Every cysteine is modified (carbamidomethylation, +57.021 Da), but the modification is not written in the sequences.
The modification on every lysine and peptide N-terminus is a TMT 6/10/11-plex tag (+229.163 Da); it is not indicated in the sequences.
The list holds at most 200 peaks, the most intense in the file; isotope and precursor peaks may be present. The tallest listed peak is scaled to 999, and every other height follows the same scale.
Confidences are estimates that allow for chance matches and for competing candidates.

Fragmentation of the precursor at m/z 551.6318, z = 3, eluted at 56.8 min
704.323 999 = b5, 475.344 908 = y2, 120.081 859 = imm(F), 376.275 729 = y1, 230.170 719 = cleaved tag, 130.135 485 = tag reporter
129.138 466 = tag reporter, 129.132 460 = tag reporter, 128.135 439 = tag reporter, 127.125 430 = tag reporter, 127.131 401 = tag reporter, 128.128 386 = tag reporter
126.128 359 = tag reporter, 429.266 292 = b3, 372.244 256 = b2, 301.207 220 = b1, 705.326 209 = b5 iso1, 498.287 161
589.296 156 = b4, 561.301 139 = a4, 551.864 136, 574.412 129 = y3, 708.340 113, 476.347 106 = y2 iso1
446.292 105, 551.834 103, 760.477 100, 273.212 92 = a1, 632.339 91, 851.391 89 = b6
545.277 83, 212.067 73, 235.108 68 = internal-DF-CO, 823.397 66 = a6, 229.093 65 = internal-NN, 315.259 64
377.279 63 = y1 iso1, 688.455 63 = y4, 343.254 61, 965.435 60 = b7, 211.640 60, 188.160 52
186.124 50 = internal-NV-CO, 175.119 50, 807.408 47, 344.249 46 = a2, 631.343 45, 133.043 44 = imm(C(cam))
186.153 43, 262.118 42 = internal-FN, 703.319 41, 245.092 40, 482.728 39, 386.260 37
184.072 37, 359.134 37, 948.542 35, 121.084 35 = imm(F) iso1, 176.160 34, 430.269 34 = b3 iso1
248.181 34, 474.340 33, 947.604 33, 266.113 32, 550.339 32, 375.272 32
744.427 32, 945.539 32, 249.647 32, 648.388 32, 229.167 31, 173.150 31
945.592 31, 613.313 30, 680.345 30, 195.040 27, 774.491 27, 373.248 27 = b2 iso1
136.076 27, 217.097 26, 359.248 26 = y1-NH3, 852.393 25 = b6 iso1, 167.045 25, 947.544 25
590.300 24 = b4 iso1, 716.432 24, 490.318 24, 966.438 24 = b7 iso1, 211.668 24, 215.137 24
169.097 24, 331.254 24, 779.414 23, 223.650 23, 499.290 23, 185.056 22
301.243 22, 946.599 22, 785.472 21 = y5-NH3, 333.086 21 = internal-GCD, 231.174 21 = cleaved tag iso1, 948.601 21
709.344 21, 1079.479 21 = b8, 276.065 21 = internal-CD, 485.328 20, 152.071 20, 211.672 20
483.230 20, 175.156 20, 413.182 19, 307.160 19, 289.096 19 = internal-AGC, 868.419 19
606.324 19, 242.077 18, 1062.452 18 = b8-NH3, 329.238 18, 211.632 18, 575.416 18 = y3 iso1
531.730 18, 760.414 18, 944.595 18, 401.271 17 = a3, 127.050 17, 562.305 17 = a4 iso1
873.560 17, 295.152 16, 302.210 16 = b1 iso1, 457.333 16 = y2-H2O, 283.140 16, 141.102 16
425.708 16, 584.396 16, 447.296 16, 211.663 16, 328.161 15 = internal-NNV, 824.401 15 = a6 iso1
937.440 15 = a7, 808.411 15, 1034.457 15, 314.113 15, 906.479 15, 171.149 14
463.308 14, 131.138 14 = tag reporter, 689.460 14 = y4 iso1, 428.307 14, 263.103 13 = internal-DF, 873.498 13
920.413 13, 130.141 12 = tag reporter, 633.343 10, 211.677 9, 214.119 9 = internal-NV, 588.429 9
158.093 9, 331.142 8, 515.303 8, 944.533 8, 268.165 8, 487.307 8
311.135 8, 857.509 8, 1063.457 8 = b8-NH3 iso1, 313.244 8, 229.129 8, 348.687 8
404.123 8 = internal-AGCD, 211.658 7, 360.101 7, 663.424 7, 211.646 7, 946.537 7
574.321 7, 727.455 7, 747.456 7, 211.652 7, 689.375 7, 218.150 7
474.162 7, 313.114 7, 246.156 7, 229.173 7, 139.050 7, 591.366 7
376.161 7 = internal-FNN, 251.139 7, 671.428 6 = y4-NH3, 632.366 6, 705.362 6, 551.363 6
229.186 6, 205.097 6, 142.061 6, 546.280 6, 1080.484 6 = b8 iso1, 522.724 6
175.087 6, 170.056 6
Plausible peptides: {"AAGCDFNNVVK": "99%"}
Modified residues: only the fixed ones | Molecular formula: C66[13C]8H119N17[15N]2O21S | Calculated mass: 1651.8758 Da | Precursor error: -1.3 ppm | Explained intensity: 75% | Backbone bonds with an ion: 10 of 10 | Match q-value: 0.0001 | Protein: 2-iminobutanoate/2-iminopropanoate deaminase (Rida, P52760) | Position in protein: 68-78 | Organism: Mus musculus | Residues whose order the peaks leave open: none

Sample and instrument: Species of origin: Mus musculus. Mice were colonized from birth with the minimal microbiota Oligo-MM with or without Extibacter muris and fed a low-fat or high-fat diet for eight weeks. Liver proteomes were measured by TMT-labelled untargeted proteomics to assess the effect of E. muris colonization. Proteolysis was carried out with trypsin. MS/MS acquired on Q Exactive HF.